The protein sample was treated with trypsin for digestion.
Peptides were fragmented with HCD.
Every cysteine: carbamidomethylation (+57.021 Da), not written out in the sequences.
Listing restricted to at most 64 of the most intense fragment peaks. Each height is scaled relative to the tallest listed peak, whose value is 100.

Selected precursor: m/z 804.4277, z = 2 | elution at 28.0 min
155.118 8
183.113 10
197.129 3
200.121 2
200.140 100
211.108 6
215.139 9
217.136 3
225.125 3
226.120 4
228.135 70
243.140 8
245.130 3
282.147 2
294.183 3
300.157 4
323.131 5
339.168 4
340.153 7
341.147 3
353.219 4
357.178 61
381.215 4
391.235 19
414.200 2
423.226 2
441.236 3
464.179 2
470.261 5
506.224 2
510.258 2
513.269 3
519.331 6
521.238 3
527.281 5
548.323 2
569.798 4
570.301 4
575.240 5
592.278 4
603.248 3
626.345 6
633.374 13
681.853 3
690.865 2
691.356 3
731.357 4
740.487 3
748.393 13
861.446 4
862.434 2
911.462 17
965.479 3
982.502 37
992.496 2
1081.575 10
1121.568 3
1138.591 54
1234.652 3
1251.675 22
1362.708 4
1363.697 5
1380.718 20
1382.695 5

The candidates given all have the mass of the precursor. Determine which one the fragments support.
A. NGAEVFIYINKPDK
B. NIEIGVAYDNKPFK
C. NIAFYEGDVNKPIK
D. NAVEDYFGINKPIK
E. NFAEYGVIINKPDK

B
Matched fragment ions of the b and y series: 1 for A, 18 for B, 3 for C, 1 for D and 1 for E.

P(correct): 0.99
Assigned peaks: 294.18 y2, 391.24 y3, 519.33 y4, 633.37 y5, 748.39 y6, 911.46 y7, 982.50 y8, 1081.58 y9, 1138.59 y10, 569.80 y10²⁺, 1251.68 y11, 1380.72 y12, 690.87 y12²⁺, 228.14 b2, 357.18 b3, 470.26 b4, 527.28 b5, 626.35 b6, 965.48 y8-NH3, 1121.57 y10-NH3, 1234.65 y11-NH3, 1362.71 y12-H2O, 1363.70 y12-NH3, 681.85 y12-H2O²⁺, 211.11 b2-NH3, 339.17 b3-H2O, 340.15 b3-NH3, 510.26 b5-NH3, 200.14 a2, 217.14 int. PF-CO, 245.13 int. PF, 282.15 int. EIG-H2O, 300.16 int. EIG, 464.18 int. AYDN, 521.24 int. YDNK, 570.30 y10²⁺ M+1